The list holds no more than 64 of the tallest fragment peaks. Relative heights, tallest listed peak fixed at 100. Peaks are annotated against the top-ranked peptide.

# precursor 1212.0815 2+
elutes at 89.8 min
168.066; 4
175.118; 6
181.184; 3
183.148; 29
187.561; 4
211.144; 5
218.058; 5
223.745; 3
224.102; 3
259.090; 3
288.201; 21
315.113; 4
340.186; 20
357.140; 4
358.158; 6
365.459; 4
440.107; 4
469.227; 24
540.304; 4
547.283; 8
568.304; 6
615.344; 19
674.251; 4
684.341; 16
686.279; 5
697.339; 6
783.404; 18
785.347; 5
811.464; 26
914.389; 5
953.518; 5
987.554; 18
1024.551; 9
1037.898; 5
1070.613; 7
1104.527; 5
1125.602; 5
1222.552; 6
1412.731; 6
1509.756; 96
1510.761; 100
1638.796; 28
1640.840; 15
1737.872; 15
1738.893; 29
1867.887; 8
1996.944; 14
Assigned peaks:
ion	m/z
y1	175.12
b2	218.06
y2	288.20
b3	315.11
internal-PIE	340.19
internal-EEV	358.16
internal-PIEE	469.23
y5	547.28
y6	684.34
b6	686.28
internal-PIEEVE	697.34
y7	783.40
b7	785.35
b8	914.39
y9	953.52
y10	1024.55
y11	1125.60
y14	1412.73
y15	1509.76
y15 isotope	1510.76
y16	1638.80
y17	1737.87
Leading candidate: GC[Carbamidomethyl]PIEEVEPSEATAAVVHGSDLR
Est. probability: 0.99
Mods: carbamidomethylation on C2
Formula: C101H163N29O38S
Monoisotopic mass: 2422.1435 Da
Precursor error: +2.1 ppm
Intensity explained: 64%
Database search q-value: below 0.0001
Observed mass: 2422.148 Da

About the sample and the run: The sample material stems from Mytilus edulis. Recorded for this sample: material: digestive gland mitochondria; extract: phosphoprotein enrichment; treatment: hypoxia-reoxygenation (10 min anoxia, 15 min reoxygenation). The peptides result from digestion with trypsin. For these measurements the instrument was Q Exactive.